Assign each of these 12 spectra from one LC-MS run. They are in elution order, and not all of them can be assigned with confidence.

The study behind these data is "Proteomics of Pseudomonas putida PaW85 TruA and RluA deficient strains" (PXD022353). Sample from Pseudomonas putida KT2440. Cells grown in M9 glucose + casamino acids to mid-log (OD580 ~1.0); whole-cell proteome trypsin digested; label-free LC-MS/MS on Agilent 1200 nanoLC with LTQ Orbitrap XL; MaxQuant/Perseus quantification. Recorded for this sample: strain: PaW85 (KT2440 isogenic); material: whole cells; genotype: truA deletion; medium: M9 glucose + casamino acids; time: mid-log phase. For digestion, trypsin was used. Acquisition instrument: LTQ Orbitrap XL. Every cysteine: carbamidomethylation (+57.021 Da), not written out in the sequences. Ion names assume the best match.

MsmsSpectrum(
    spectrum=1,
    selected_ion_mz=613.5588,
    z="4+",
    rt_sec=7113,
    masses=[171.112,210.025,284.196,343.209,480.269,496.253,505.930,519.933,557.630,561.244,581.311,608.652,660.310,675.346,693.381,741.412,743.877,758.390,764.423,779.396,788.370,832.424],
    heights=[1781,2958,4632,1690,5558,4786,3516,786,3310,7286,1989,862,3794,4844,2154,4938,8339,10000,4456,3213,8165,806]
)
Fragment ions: 505.930 is y(14)(3+); 561.244 is b(5); 660.310 is b(6); 758.390 is y(14)(2+); 788.370 is b(7)
Best hit: SRGMEVQFPYDKASIGHEGTLK picked at isotope +1 [60%]

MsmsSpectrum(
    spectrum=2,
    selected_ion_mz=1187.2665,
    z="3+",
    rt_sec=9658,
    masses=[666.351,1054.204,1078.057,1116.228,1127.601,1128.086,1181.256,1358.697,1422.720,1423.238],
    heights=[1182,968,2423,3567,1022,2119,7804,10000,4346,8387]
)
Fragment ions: 666.351 is y(5); 1078.057 is y(20)(2+); 1127.601 is y(21)(2+); 1181.256 is precursor-NH3(3+); 1358.697 is y(25)(2+); 1422.720 is y(26)(2+)
Best hit: NVADDTVKGEFEVPRPQPLTGGAAQVTDYSLQR picked at isotope +1 [60%]

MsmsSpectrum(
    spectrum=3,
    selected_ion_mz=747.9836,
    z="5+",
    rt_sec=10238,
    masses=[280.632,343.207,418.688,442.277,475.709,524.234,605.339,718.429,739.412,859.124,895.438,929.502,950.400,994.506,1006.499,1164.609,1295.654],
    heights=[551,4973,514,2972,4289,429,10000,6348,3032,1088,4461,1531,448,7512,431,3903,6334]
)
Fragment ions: 280.632 is b(5)(2+); 343.207 is y(3); 418.688 is b(7)(2+); 442.277 is y(4); 475.709 is b(8)(2+); 524.234 is b(9)(2+); 605.339 is y(5); 718.429 is y(6)
Best hit: HIGHDFENPLAWSHNKVEGKLEYNSLLYVPAR picked at isotope +2 [85%]

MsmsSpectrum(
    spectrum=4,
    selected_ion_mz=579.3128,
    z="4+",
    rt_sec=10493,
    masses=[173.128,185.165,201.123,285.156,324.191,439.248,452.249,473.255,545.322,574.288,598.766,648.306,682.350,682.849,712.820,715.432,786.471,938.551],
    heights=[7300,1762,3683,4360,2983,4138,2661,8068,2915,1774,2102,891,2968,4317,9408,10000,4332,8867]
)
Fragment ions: 285.156 is VNA internal; 439.248 is b(8)(2+); 545.322 is y(5); 648.306 is b(6)-NH3; 682.350 is b(13)(2+); 682.849 is b(13)(2+) iso1; 715.432 is y(7); 786.471 is y(8)
Best hit: NHKDVAIVVNASDYAGIVEGLK picked at isotope +2 [55%] or NHKDVAIVVNASDYAGVLEGLK picked at isotope +2 [5%]

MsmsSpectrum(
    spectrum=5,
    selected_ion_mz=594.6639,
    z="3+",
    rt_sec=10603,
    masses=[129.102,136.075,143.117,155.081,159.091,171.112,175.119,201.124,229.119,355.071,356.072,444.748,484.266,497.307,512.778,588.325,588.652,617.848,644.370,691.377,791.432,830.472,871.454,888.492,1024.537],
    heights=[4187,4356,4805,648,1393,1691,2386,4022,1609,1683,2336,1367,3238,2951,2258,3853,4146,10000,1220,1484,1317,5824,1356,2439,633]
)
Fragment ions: 143.117 is LG-CO internal; 171.112 is LG internal; 175.119 is y(1); 201.124 is LS internal; 484.266 is y(9)(2+); 512.778 is y(10)(2+); 588.325 is precursor-H2O(3+); 588.652 is precursor-NH3(3+); 617.848 is y(12)(2+); 691.377 is y(13)(2+); 791.432 is y(15)(2+); 830.472 is y(8); 1024.537 is y(10)
Best hit: QALSFPLGHGALELATR picked at isotope +1 [90%]

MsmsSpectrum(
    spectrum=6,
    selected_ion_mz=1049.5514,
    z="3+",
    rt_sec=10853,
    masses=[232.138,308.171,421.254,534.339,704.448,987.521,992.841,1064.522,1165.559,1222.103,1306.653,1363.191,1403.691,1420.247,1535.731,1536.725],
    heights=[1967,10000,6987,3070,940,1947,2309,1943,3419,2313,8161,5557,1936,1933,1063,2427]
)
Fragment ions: 308.171 is b(3); 421.254 is b(4); 534.339 is b(5); 704.448 is b(7); 1306.653 is y(25)(2+); 1363.191 is y(26)(2+)
Best hit: AVHILGLLSDGGVHSHQDHLVAMAELAAQR picked at isotope +1 [40%] or AVHLLGLLSDGGVHSHQDHIVAMAELAAQR picked at isotope +1 [15%]

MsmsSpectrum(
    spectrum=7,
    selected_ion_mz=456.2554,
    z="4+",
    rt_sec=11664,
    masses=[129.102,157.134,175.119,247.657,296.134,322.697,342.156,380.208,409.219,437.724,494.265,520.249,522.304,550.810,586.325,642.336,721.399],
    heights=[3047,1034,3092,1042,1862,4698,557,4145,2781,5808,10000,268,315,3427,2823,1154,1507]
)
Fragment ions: 175.119 is y(1); 296.134 is b(3); 322.697 is y(5)(2+); 380.208 is y(6)(2+); 409.219 is b(4); 437.724 is y(7)(2+); 494.265 is y(8)(2+); 522.304 is b(5); 550.810 is y(9)(2+); 586.325 is y(10)(2+); 721.399 is b(7)
Best hit: SAHLLQALLDDAELRR picked at isotope +1 [99%]

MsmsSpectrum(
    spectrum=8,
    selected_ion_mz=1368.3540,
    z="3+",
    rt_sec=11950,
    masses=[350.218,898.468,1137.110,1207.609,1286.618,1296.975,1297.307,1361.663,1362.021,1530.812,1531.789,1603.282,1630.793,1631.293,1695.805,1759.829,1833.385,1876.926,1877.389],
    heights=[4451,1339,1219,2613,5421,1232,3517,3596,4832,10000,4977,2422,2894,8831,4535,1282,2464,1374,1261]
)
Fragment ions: 350.218 is b(3); 898.468 is b(8); 1207.609 is y(11); 1286.618 is b(23)(2+); 1362.021 is precursor-H2O(3+); 1530.812 is y(14); 1603.282 is b(30)-H2O(2+); 1631.293 is y(30)(2+); 1695.805 is y(31)(2+); 1833.385 is y(33)(2+); 1876.926 is y(34)(2+)
Best hit: VLHSFKEGPGTLITIDEEESMEQ[+0.9840]PIISGIAFNRDEAK picked at isotope +1 [50%] or VLHSFKEGPGTLITIDEEESMEQPIISGIAFNRDEAK picked at isotope +2 [5%]

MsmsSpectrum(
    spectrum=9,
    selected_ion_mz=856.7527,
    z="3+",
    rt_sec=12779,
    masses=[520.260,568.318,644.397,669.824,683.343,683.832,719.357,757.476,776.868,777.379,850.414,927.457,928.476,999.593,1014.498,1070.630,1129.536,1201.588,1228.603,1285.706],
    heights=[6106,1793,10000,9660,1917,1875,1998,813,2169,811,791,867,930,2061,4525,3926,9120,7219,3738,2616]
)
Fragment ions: 568.318 is y(4); 669.824 is b(12)(2+); 683.343 is y(5); 719.357 is b(13)(2+); 776.868 is b(14)(2+); 850.414 is precursor-NH3(3+); 927.457 is y(7); 1014.498 is y(8); 1129.536 is y(9); 1201.588 is b(11); 1228.603 is y(10)
Best hit: ALERMEELSAAHVDSPFDFVFR picked at isotope +2 [90%]

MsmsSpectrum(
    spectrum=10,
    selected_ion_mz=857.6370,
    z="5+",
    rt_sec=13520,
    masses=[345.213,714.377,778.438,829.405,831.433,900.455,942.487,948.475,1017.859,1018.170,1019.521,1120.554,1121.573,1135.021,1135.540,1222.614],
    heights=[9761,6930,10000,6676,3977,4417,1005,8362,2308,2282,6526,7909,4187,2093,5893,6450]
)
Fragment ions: 345.213 is y(3); 831.433 is b(8); 900.455 is b(25)(3+); 948.475 is y(8); 1019.521 is y(9); 1120.554 is y(10); 1222.614 is b(11)
Best hit: KANFADAIYLDPLTHTKIEEVGSANFFGITANNEFVTPK picked at isotope +1 [40%] or KANFADAIYLDPLTHTKIEEVGSAN[+0.9840]FFGITANNEFVTPK [15%]

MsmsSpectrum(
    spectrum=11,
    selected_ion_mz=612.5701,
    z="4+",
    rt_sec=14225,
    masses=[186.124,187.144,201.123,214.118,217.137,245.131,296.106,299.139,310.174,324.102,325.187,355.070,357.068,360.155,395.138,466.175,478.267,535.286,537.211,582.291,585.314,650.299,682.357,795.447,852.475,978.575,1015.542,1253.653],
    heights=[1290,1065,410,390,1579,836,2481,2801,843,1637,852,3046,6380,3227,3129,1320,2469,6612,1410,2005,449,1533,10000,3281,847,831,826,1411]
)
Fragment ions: 214.118 is AAA internal; 296.106 is a(2); 310.174 is y(2); 324.102 is b(2); 360.155 is PFD internal; 395.138 is b(3); 466.175 is b(4); 478.267 is y(4); 535.286 is y(5); 537.211 is b(5); 650.299 is b(6); 682.357 is y(6); 795.447 is y(7); 1253.653 is y(11)
Best hit: CYAAAIVDSKIPFDVLFGPAYK picked at isotope +2 [99%]

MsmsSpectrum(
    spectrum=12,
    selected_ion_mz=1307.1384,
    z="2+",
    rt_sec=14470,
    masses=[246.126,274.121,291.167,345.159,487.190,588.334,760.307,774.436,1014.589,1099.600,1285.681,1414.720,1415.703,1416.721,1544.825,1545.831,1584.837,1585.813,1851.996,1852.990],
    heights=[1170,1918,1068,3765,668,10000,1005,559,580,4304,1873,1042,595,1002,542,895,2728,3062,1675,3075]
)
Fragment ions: 246.126 is a(2); 274.121 is b(2); 291.167 is y(3); 345.159 is b(3); 487.190 is AWND internal; 588.334 is y(6); 760.307 is b(6); 774.436 is y(8); 1099.600 is y(11); 1285.681 is y(12); 1414.720 is y(13); 1584.837 is y(15); 1851.996 is y(18); 1852.990 is y(18) iso1
Best hit: CIAWNDPAVGIEWPIDSVPSLSGK picked at isotope +2 [50%] or CIAWN[+0.9840]DPAVGIEWPIDSVPSLSGK picked at isotope +1 [40%]